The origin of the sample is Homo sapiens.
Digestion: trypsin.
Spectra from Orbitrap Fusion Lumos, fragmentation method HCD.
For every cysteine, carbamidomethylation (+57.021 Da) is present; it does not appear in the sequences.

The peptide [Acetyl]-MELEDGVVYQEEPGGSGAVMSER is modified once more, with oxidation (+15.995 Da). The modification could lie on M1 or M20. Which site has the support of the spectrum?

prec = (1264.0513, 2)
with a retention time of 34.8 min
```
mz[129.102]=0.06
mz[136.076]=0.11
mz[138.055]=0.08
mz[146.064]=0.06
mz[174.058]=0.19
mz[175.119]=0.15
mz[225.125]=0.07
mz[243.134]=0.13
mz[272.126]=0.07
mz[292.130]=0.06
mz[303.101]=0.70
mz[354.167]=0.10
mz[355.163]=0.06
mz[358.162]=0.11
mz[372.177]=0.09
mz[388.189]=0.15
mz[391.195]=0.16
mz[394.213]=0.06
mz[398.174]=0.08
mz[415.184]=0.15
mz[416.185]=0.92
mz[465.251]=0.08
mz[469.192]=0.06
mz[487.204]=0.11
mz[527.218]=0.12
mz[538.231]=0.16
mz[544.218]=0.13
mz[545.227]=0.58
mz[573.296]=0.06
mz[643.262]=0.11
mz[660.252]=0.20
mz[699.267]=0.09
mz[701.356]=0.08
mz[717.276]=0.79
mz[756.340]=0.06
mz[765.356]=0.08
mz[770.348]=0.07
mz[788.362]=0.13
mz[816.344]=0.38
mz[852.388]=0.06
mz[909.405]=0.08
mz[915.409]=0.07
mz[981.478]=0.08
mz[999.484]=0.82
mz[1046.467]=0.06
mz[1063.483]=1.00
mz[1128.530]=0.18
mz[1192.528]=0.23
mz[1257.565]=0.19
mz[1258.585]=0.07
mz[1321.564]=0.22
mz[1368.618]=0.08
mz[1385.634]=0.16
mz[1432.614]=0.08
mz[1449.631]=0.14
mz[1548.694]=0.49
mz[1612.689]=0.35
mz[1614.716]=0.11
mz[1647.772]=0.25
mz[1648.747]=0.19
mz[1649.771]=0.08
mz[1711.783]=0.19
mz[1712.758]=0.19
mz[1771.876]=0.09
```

b(3) at 416.185, b(6) at 717.276 and y(11) at 1063.483 can be matched with the modification on M20, but not with it on M1. The position is M20, as in [Acetyl]-MELEDGVVYQEEPGGSGAVM[Oxidation]SER.

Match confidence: confident
Peaks accounted for: imm(Y) at 136.076; a(1) at 146.064; b(1) at 174.058; y(1) at 175.119; int. EL-H2O at 225.125; int. EL at 243.134; int. DGV at 272.126; int. YQ at 292.130; b(2) at 303.101; int. ELE-H2O at 354.167; int. LED at 358.162; int. ELE at 372.177; a(3) at 388.189; y(3) at 391.195; b(3)-H2O at 398.174; int. LEDG at 415.184; b(3) at 416.185; int. ELED at 487.204; b(4)-H2O at 527.218; y(4) at 538.231; b(4) at 545.227; y(5)-CH4SO at 573.296; b(5) at 660.252; b(6)-H2O at 699.267; y(7)-CH4SO at 701.356; b(6) at 717.276; y(7) at 765.356; b(7) at 816.344; y(8) at 852.388; y(9) at 909.405; b(8) at 915.409; y(11)-CH4SO at 999.484; y(11) at 1063.483; y(12)-CH4SO at 1128.530; y(12) at 1192.528; y(13)-CH4SO at 1257.565; y(13) at 1321.564; y(14)-CH4SO at 1385.634; y(14) at 1449.631; y(15)-CH4SO at 1548.694; y(15) at 1612.689